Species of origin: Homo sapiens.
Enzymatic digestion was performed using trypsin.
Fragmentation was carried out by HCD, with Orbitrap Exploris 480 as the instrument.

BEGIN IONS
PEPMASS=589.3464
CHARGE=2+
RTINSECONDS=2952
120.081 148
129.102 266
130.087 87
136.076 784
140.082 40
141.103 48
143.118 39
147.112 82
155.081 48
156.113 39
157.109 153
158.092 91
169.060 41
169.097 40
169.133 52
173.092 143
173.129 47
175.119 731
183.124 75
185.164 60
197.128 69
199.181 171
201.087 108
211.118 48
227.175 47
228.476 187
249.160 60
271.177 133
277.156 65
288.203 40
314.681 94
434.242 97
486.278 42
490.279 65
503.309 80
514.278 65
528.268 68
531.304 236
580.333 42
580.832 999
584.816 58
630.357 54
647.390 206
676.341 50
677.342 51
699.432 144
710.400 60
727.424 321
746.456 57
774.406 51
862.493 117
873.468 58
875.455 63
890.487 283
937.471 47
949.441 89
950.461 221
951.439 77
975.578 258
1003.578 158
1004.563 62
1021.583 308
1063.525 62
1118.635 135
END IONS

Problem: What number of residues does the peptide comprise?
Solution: The peptide is 10 residues long.

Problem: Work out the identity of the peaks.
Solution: 175.119 [y1], 288.203 [y2], 647.390 [y5], 746.456 [y6], 1021.583 [y9], 531.304 [b5], 314.681 [b6++], 727.424 [b7], 890.487 [b8], 1003.578 [b9], 157.109 [y1-H2O], 158.092 [y1-NH3], 271.177 [y2-NH3], 434.242 [y3-NH3], 630.357 [y5-NH3], 1004.563 [y9-NH3], 211.118 [b2-NH3], 514.278 [b5-NH3], 710.400 [b7-NH3], 873.468 [b8-NH3], 503.309 [a5], 699.432 [a7], 862.493 [a8], 975.578 [a9], 580.832 [precursor-NH3++], 169.133 [internal VP-CO], 197.128 [internal VP], 249.160 [internal YL-CO], 277.156 [internal YL], 120.081 [immonium F], 136.076 [immonium Y]

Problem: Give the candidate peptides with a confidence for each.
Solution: RAGFVPVYLR (confidence 0.99)

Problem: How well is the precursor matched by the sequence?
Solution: We calculate m/z 589.3457, so the error is +1.3 ppm.

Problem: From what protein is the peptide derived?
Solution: RNA cytidine acetyltransferase (NAT10, Q9H0A0), residues 725 to 734.

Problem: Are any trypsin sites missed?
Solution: Yes, 1; the enzyme did not cut after R1.